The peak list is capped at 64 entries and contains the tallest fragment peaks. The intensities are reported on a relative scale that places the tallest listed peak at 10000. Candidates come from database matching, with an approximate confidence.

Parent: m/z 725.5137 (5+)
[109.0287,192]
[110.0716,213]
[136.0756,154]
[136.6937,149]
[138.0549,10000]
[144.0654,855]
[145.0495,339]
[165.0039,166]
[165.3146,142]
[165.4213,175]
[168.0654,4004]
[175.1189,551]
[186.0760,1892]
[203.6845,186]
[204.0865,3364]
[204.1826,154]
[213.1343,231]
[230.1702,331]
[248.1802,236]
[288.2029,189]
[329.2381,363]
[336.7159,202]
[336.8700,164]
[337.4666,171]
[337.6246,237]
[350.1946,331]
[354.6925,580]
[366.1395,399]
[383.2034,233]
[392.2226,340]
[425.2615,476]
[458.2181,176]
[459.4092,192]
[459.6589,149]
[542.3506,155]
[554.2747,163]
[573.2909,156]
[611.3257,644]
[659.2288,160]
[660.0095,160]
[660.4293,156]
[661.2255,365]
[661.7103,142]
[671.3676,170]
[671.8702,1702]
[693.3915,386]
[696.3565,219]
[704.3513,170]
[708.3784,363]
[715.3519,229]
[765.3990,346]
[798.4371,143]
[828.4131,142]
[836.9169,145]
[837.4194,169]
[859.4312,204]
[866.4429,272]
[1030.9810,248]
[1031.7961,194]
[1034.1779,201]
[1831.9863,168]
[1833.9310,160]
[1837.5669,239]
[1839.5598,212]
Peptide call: no confident match
Measured neutral mass: 3622.532 Da

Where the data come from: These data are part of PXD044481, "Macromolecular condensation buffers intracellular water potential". Sample from Mus musculus. Experimental condition: material: primary lung fibroblasts; tmt channels: control, hypoosmotic, hyperosmotic, low temperature, high temperature (duplicates) mixed in one run. For digestion, trypsin was used. These are HCD spectra acquired on Q Exactive.